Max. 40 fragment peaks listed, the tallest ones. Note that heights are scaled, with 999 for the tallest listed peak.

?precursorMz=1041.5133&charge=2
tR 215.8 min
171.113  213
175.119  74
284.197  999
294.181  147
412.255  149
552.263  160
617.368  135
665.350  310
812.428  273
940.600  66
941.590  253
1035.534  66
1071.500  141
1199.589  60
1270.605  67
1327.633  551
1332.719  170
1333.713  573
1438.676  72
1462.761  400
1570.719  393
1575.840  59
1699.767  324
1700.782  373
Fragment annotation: 294.181: y2 +FK | 552.263: y4 +EE | 665.350: y5 +L | 1327.633: y11 | 1570.719: y13 +DQ | 1699.767: y14 +E | 171.113: b2 +GL | 284.197: b3 +L | 1270.605: b12 | 1438.676: y12-NH3 | 1700.782: y14 isotope
Assignment: GLLVEDQGAQC(+57.02)VFLEEFK, probability 99%
PTMs: carbamidomethylation on C11
Molecular formula: C93H144N22O30S
Mass error: -0.9 ppm
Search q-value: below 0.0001
Organism: Pseudomonas putida
Stretches of unproven order: G1-L2, D6-Q7, G8-V12, F17-K18

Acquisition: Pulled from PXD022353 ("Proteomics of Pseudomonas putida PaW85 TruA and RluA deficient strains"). The sample under study is from Pseudomonas putida KT2440. Conditions of this sample: strain: PaW85 (KT2440 isogenic); material: whole cells; genotype: rluA deletion; medium: M9 glucose + casamino acids; time: mid-log phase. Digestion protease: trypsin. Analysis was carried out on LTQ Orbitrap XL.